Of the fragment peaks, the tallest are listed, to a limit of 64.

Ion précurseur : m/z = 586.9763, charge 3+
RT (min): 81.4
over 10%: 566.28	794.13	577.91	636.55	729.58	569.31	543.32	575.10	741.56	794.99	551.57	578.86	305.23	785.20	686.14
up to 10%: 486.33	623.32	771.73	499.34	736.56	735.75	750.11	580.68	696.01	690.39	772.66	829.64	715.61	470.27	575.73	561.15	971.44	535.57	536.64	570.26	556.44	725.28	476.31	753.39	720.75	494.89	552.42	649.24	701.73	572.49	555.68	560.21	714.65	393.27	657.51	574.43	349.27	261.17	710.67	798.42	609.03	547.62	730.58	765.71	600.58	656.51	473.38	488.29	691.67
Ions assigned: 470.27 -> b5-H2O, 488.29 -> b5, 494.89 -> b10^2, 543.32 -> y5, 551.57 -> y10^2, 636.55 -> y12^2, 656.51 -> y6, 657.51 -> b13^2, 686.14 -> y13^2, 729.58 -> y14^2, 753.39 -> y7-H2O, 771.73 -> b15^2, 794.13 -> y15^2, 829.64 -> y16^2
Peptide: TAESVGIDKSDIPDLAK 99%
Mods: none
Chemical formula: C75H127N19O29
Theoretical neutral mass: 1757.9047 Da
Mass error: +1.3 ppm
Explained intensity: 33%
Cleavages seen: 11 of 16
Observed mass: 1757.907 Da
Order not fixed by the main ion series: G6-I7, D8-S10, D14-L15, A16-K17

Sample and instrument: Taxon: Magallana gigas. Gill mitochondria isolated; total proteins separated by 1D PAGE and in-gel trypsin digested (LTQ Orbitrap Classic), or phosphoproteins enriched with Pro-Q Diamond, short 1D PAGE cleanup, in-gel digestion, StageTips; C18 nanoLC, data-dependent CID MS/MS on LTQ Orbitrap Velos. The sample: material: gill mitochondria; extract: phosphoprotein-enriched mitochondrial proteins. The peptides come from proteins digested with trypsin. The data were collected using CID fragmentation. Fragment m/z values are accurate only to about 0.5.